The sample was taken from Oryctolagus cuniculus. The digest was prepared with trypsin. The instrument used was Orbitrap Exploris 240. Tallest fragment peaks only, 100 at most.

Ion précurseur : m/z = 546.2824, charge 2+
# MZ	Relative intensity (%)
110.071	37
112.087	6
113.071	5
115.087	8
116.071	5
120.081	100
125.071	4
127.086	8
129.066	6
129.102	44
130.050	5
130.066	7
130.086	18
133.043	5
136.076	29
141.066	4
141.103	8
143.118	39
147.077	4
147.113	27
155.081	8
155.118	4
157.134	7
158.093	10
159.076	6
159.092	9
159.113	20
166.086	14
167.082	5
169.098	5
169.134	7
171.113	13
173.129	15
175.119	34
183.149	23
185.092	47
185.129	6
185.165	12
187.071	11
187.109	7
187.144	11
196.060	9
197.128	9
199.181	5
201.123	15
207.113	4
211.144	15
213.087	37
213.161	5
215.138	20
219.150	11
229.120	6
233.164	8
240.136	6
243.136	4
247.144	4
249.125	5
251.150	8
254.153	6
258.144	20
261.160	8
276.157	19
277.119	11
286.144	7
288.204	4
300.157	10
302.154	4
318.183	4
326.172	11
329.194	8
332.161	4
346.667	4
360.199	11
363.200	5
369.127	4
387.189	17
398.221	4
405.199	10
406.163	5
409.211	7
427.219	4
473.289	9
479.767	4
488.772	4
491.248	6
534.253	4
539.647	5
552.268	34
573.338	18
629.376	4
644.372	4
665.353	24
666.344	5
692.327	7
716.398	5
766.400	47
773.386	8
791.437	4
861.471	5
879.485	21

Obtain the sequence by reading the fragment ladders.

The precursor is at m/z 546.2824, its charge is 2+, and its neutral mass is 1090.550 Da.

y series, C-terminal residue first, counted from water plus a proton (19.018):
y1 147.113: +128.095 = K
y2 276.157: +129.044 = E
y3 405.199: +129.042 = E
y4 552.268: +147.069 = F
y5 665.353: +113.085 = L/I
y6 766.400: +101.047 = T
y7 879.485: +113.085 = L/I
MH+ - last y ion: 212.07 = maybe D + P; order not shown

Take a proton (1.007) as the start and read the b series from the N-terminus:
b2 213.087: +212.080 = maybe D + P; order not shown
b3 326.172: +113.085 = L/I
b4 427.219: +101.047 = T

Partial sequence: <212.080>LTLFEEK. L is written for L/I.

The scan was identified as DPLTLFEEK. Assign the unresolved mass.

DP accounts for the 212.080 gap (calc. 212.080).
The peptide's calculated mass is 1090.555 Da.

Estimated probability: 0.99
Annotation: 120.081 (imm(F)) | 129.102 (y1-H2O+) | 130.086 (y1-NH3+) | 147.113 (y1+) | 185.092 (a2+) | 213.087 (b2+) | 258.144 (y2-H2O+) | 276.157 (y2+) | 326.172 (b3+) | 387.189 (y3-H2O+) | 405.199 (y3+) | 406.163 (int FEE) | 409.211 (b4-H2O+) | 427.219 (b4+) | 479.767 (y8-H2O++) | 488.772 (y8++) | 491.248 (int TLFE) | 534.253 (y4-H2O+) | 552.268 (y4+) | 665.353 (y5+) | 766.400 (y6+) | 861.471 (y7-H2O+) | 879.485 (y7+)